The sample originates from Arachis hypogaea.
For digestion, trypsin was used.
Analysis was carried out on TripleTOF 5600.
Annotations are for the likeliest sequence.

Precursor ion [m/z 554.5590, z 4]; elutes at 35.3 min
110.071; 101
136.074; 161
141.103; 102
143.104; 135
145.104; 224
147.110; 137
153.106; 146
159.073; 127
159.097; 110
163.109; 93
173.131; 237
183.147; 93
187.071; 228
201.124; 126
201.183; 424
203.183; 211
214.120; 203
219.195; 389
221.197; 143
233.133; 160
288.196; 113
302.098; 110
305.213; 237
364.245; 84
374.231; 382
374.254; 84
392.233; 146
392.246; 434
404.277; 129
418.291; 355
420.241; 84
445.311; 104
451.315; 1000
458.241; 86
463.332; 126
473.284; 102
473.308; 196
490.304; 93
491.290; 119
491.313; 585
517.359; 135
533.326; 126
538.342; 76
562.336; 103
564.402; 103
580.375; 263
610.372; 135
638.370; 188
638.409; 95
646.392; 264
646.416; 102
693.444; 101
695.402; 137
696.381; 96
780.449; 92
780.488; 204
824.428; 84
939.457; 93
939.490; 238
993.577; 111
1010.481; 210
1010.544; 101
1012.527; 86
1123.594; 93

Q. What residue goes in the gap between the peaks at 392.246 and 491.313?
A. Here the gap is 99.067, a match for valine (V) with its residue mass of 99.068.

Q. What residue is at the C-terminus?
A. Lysine (K).

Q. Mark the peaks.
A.
  451.315 y1
  693.444 y3
  780.488 y4
  993.577 y6
  392.246 b1
  491.313 b2
  638.370 b3
  695.402 b4
  939.457 b6
  1123.594 b8
  473.308 b2-H2O
  364.245 a1
  302.098 int GED
  305.213 tag ion

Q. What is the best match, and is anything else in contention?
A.
- (+304.21)-SVFGEDALVNVSIEK(+304.21)	secure

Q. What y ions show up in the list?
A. y1, y3, y4 and y6.